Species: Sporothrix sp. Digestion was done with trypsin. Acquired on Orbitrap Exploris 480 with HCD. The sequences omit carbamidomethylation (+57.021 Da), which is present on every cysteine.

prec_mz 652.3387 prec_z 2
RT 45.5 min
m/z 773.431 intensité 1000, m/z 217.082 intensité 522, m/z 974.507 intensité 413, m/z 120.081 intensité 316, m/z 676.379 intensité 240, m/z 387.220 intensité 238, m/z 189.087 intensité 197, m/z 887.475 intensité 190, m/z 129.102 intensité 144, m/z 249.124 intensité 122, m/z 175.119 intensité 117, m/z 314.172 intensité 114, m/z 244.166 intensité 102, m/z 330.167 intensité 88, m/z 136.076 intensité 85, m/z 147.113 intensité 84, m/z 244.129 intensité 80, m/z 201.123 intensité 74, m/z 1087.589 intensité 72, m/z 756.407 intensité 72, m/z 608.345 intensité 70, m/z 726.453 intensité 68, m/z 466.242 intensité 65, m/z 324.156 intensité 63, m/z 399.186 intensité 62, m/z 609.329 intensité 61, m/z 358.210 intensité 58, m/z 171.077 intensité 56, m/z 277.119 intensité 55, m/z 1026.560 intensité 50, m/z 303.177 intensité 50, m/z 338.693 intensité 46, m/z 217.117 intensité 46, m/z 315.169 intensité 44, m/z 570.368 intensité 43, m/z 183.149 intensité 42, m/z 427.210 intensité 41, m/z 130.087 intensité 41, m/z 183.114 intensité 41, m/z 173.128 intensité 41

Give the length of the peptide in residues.
Its length is 12 residues.

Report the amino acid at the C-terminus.
Arginine (R).

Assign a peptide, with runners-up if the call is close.
SEISNPPIYGAR (almost certain, 99%)

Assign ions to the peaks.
{"773.431": "y(7)", "217.082": "b(2)", "974.507": "y(9)", "676.379": "y(6)", "387.220": "y(7)++", "189.087": "a(2)", "887.475": "y(8)", "175.119": "y(1)", "330.167": "b(3)", "136.076": "imm Y", "201.123": "IS internal", "1087.589": "y(10)", "756.407": "y(7)-NH3", "466.242": "y(4)", "399.186": "b(4)-H2O", "303.177": "y(3)", "338.693": "y(6)++", "315.169": "ISN internal", "183.114": "IS-H2O internal", "173.128": "IS-CO internal"}